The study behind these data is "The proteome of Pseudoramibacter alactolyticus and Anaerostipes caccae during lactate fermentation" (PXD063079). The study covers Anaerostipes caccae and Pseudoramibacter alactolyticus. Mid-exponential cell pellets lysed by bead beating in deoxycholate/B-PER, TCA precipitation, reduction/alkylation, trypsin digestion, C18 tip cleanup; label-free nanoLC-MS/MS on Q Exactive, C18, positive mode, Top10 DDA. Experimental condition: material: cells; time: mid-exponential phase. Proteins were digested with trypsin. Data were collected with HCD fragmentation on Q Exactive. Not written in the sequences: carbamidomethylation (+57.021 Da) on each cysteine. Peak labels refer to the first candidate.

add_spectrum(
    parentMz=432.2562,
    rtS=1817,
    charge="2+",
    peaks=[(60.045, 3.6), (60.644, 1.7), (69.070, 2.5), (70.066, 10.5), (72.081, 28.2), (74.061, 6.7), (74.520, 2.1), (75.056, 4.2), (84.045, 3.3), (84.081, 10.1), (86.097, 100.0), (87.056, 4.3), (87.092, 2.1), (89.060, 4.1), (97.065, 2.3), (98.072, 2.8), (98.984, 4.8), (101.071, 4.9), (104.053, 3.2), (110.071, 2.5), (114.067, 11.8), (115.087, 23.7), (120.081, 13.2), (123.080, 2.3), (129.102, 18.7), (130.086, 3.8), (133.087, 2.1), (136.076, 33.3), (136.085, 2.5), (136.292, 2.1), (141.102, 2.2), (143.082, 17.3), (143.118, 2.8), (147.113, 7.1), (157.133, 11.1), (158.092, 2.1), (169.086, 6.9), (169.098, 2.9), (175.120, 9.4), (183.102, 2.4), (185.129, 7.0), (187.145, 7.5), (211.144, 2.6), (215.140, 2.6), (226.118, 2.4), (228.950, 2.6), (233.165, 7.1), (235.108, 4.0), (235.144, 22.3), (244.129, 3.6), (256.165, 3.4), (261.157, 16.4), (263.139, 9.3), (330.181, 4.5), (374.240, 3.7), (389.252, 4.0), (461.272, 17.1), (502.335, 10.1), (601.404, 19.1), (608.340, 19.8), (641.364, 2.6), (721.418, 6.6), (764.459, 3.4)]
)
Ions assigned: y1+ = 147.11 | y2+ = 261.16 | y3+ = 374.24 | y4+ = 461.27 | y5+ = 608.34 | y6+ = 721.42 | b2+ = 143.08 | b3+ = 256.17 | y1-H2O+ = 129.10 | y1-NH3+ = 130.09 | y2-NH3+ = 244.13 | a2+ = 115.09 | int AL-CO = 157.13 | int AL = 185.13 | int FS = 235.11 | immonium S = 60.05 | immonium K-NH3 = 84.08 | immonium L/I = 86.10 | immonium N = 87.06 | immonium F = 120.08
ID: AALFSLNK - 90%
Mods: none; Monoisotopic mass: 862.4913 Da; Precursor mass error: +7.6 ppm; Protein match: Ferritin (HMP0721_1703, E6MHZ8); Position in protein: 148-155; Protein's organism: Pseudoramibacter alactolyticus